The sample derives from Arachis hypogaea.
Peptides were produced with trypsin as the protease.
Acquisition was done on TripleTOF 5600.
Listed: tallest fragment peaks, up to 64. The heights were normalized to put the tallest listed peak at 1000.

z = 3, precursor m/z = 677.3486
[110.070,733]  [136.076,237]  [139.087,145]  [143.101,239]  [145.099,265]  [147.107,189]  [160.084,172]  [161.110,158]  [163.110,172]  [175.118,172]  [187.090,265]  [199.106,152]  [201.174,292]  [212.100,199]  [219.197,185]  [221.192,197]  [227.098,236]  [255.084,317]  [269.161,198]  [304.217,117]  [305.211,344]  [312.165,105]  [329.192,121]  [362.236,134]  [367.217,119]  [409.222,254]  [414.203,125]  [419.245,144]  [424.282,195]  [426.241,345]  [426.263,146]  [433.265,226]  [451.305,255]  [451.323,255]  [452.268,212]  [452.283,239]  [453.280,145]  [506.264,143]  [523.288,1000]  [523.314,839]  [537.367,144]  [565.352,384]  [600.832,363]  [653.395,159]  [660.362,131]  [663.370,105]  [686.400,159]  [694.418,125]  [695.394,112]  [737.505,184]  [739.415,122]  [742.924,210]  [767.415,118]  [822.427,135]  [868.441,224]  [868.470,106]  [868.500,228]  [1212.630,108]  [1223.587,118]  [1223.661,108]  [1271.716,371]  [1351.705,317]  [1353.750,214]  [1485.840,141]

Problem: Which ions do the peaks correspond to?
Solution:
110.070 → H immonium
175.118 → y1
305.211 → tag ion
312.165 → y3-NH3
329.192 → y3
409.222 → y4-NH3
424.282 → a1
426.241 → y4
452.283 → b1
506.264 → y5-NH3
523.288 → y5
537.367 → a2
565.352 → b2
660.362 → y6
739.415 → b4
868.470 → b5
1223.587 → b8

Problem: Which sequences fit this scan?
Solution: [iTRAQ8plex]-FISSEPEEFHPPPGR
Probability correct: 99%